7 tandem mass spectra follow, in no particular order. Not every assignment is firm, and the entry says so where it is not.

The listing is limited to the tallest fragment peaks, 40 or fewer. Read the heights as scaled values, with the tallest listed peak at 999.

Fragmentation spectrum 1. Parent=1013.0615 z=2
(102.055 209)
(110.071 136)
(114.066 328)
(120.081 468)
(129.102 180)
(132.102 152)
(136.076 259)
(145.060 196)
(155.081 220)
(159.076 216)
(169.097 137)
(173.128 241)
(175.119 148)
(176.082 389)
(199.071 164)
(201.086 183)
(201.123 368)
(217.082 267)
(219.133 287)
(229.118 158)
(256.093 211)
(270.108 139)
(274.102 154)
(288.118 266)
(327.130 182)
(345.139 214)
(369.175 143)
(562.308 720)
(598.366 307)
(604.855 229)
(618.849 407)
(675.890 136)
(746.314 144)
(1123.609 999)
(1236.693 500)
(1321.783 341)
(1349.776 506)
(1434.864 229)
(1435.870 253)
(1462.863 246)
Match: LSLQRPALEDLLLGSEASL
Reliability: 0.90
Close rivals: none found
Chemical formula: C89H153N23O30
Error: -3.4 ppm
Bonds covered: 8 of 18
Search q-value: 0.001
Order not fixed by the main ion series: L1-S2, L3-R5, P6-D10, G14-A17
Marked peaks: 1123.609 b10; 562.308 b10++; 1349.776 b12; 1236.693 b11; 618.849 b11++; 201.123 b2; 1321.783 a12; 598.366 b5; 219.133 y2; 217.082 internal SE; 288.118 internal SEA; 1435.870 a13 13C; 1462.863 b13; 173.128 a2; 1434.864 a13; 159.076 internal AS; 345.139 internal GSEA; 256.093 internal GSE-H2O; 102.055 immonium E; 145.060 internal GS; 201.086 internal EA; 199.071 internal SE-H2O; 229.118 internal DL; 274.102 internal GSE; 132.102 y1; 270.108 internal SEA-H2O; 169.097 internal PA

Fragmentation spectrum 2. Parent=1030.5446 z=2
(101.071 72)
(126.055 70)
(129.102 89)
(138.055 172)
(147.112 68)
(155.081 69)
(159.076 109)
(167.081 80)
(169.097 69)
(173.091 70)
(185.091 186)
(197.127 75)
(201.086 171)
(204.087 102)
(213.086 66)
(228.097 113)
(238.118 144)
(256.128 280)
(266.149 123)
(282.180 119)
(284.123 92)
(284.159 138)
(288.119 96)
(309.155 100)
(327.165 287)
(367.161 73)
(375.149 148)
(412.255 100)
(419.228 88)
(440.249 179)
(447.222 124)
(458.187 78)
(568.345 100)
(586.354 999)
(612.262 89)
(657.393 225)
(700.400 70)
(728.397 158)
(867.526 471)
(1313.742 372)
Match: VSSAETTAPSVYPLAPGTALK
Reliability: 0.90
Close rivals: none found
Chemical formula: C92H150N22O31
Error: -4.4 ppm
Bonds covered: 5 of 20
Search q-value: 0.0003
Order not fixed by the main ion series: V1-A8, P9-Y12, P13-L14, P16-L20
Marked peaks: 586.354 y6; 867.526 y9; 1313.742 y13; 327.165 b4-H2O; 256.128 b3-H2O; 657.393 y7; 185.091 internal PS; 440.249 internal PGTAL; 201.086 internal AE; 375.149 internal SSAE; 284.159 internal PSV; 447.222 internal PSVY; 266.149 internal PSV-H2O; 282.180 internal PLA; 159.076 internal SA; 568.345 y6-H2O; 288.119 internal SAE; 129.102 y1-H2O; 167.081 internal PS-H2O; 173.091 internal TA; 169.097 b2-H2O; 155.081 internal PG; 147.112 y1

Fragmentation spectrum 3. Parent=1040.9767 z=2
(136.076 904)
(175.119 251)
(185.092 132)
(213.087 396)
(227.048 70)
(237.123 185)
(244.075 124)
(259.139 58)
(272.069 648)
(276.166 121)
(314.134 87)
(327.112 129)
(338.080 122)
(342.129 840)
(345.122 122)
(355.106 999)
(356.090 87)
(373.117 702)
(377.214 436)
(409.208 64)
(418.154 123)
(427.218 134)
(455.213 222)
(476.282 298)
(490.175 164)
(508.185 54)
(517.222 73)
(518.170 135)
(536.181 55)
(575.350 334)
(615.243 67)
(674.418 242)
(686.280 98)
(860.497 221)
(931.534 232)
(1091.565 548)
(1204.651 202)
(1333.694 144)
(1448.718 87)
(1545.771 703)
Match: C[Carbamidomethyl]Q[Ammonia-loss]TYPDEIC[Carbamidomethyl]AWVVVTTR
Reliability: 0.75
Close rivals: none of these (prob. 0.25)
Marked peaks: 355.106 b3-H2O; 136.076 immonium Y; 342.129 internal PDE; 1545.771 y13; 373.117 b3; 272.069 b2; 1091.565 y9; 377.214 y3; 213.087 internal Q[Ammonia-loss]T; 575.350 y5; 476.282 y4; 175.119 y1; 674.418 y6; 931.534 y8; 455.213 internal PDEI; 860.497 y7; 1204.651 y10; 1333.694 y11; 518.170 b4-H2O; 185.092 internal Q[Ammonia-loss]T-CO; 244.075 a2; 418.154 internal C[Carbamidomethyl]AW; 345.122 a3; 276.166 y2; 686.280 internal PDEIC[Carbamidomethyl]A; 356.090 b3-NH3; 1448.718 y12; 517.222 internal C[Carbamidomethyl]AWV; 615.243 internal PDEIC[Carbamidomethyl]; 259.139 y2-NH3; 536.181 b4; 508.185 a4

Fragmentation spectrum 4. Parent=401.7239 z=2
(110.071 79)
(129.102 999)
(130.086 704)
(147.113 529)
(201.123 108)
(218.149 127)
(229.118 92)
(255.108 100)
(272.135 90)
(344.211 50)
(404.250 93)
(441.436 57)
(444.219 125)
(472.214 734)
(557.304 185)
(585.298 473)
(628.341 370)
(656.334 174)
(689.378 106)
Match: DRAELAK
Reliability: 0.99
Close rivals: none found
Chemical formula: C33H59N11O12
Error: -1.5 ppm
Bonds covered: 5 of 6
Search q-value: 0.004
Order not fixed by the main ion series: A3-E4
Marked peaks: 129.102 y1-H2O; 472.214 b4; 130.086 y1-NH3; 147.113 y1; 585.298 b5; 628.341 a6; 557.304 a5; 656.334 b6; 218.149 y2; 444.219 a4; 201.123 y2-NH3; 255.108 b2-NH3; 272.135 b2; 344.211 y6++

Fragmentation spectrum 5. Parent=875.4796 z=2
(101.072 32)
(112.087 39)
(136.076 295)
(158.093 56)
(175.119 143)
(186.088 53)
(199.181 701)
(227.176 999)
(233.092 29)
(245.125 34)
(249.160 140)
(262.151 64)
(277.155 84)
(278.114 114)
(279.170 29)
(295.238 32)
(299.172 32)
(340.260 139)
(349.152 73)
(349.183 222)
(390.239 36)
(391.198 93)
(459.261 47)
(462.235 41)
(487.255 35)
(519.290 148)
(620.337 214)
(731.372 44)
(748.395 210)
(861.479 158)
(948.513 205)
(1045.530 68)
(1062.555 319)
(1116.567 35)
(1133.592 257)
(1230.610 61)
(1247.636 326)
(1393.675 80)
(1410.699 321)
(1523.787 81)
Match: LLIYNANSLQTGISSR
Reliability: 0.75
Close rivals: none of these (prob. 0.25)
Marked peaks: 227.176 b2; 199.181 a2; 1247.636 y12; 1410.699 y13; 1062.555 y10; 136.076 immonium Y; 1133.592 y11; 349.183 y3; 620.337 y6; 748.395 y7; 948.513 y9; 861.479 y8; 519.290 y5; 175.119 y1; 249.160 internal IY-CO; 340.260 b3; 278.114 internal YN; 391.198 internal IYN; 277.155 internal IY; 1523.787 y14; 1393.675 y13-NH3; 349.152 internal YNA; 1045.530 y10-NH3; 262.151 y2; 1230.610 y12-NH3; 158.093 y1-NH3; 186.088 internal NA; 731.372 y7-NH3; 462.235 internal IYNA; 112.087 immonium R-NH3; 390.239 internal LIY; 1116.567 y11-NH3; 245.125 y2-NH3; 101.072 immonium Q

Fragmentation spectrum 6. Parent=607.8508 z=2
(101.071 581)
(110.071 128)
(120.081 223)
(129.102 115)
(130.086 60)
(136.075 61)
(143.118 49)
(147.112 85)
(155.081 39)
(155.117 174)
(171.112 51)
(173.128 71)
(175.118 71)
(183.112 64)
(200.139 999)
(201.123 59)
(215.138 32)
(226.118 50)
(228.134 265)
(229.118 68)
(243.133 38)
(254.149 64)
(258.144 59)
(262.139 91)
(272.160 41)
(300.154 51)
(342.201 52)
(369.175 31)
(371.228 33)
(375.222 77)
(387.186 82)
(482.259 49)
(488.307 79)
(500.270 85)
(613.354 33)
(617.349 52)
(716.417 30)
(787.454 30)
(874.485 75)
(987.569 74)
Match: [Carbamidomethyl]-AVLSAVELLDK
Reliability: 0.70
Close rivals: none of these (prob. 0.30)
Marked peaks: 200.139 a2; 101.071 a1; 228.134 b2; 129.102 y1-H2O; 262.139 y2; 147.112 y1; 387.186 internal SAVE; 488.307 y4; 375.222 y3; 874.485 y8; 987.569 y9; 173.128 internal LS-CO; 229.118 internal VE; 183.112 internal LS-H2O; 254.149 internal LSA-H2O; 130.086 y1-NH3; 258.144 internal SAV; 201.123 internal LS; 342.201 internal VEL; 617.349 y5; 171.112 internal AV; 300.154 internal AVE; 143.118 internal AV-CO; 272.160 internal LSA; 243.133 internal EL; 371.228 internal VLSA; 215.138 internal EL-CO; 787.454 y7; 716.417 y6

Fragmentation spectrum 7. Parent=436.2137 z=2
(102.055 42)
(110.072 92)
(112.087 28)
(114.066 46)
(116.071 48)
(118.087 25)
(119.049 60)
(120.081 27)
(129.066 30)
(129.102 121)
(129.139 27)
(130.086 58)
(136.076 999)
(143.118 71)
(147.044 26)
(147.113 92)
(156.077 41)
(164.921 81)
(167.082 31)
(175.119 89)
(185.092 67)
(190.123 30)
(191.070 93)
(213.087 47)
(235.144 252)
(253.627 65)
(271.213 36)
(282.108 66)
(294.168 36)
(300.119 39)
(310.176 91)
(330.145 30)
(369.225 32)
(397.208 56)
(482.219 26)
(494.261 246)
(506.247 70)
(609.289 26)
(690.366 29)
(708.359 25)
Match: YVDPSYK
Reliability: 0.99
Close rivals: none found
Chemical formula: C41H58N8O13
Error: +0.6 ppm
Bonds covered: 6 of 6
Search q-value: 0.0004
Order not fixed by the main ion series: none
Marked peaks: 136.076 immonium Y; 235.144 a2; 494.261 y4; 129.102 y1-H2O; 147.113 y1; 310.176 y2; 185.092 internal PS; 282.108 internal DPS-H2O; 130.086 y1-NH3; 397.208 y3; 213.087 internal DP; 300.119 internal DPS; 167.082 internal PS-H2O; 609.289 y5; 708.359 y6

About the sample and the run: The material is from Rattus norvegicus. The enzyme used for digestion was trypsin.